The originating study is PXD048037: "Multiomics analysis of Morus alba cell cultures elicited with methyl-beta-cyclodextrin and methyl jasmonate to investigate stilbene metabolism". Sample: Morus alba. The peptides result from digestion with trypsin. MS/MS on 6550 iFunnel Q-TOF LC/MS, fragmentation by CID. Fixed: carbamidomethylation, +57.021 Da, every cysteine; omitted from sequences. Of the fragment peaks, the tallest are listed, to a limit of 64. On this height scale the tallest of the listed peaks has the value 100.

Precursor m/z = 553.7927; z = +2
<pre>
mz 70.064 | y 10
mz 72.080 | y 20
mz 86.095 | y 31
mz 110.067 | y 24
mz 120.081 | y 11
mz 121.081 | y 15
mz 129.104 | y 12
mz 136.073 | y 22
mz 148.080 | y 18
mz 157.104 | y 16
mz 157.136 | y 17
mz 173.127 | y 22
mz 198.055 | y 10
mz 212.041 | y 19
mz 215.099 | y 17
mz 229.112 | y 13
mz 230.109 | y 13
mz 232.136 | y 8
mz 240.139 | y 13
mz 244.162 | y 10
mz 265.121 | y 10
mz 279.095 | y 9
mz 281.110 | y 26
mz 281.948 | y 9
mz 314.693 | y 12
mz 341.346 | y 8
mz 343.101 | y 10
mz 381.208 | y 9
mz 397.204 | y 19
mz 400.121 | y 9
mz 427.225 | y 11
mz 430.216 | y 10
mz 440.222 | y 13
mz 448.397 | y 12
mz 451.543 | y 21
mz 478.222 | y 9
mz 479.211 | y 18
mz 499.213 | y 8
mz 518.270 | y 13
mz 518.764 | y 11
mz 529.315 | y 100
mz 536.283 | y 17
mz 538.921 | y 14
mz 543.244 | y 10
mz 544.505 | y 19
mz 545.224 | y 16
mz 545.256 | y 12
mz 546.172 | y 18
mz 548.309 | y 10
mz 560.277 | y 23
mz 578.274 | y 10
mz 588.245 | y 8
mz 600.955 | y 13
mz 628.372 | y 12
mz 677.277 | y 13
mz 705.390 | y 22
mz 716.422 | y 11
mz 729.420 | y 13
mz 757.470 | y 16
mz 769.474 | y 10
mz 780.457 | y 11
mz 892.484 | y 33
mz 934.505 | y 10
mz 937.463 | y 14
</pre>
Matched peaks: imm(P) (70.064), imm(V) (72.080), imm(L/I) (86.095), imm(Y) (136.073), b2 (215.099), y2 (232.136), y6²⁺ (314.693), b4 (479.211), y5 (529.315), b5-H2O (560.277), b5 (578.274), y6 (628.372), y7 (729.420), y8 (892.484)
Suggested sequence: VDYTVPSIGR (90%)
Theoretical neutral mass: 1105.5768 Da | Explained intensity: 33% | Bond coverage: 5 of 9 | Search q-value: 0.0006 | Observed mass: 1105.571 Da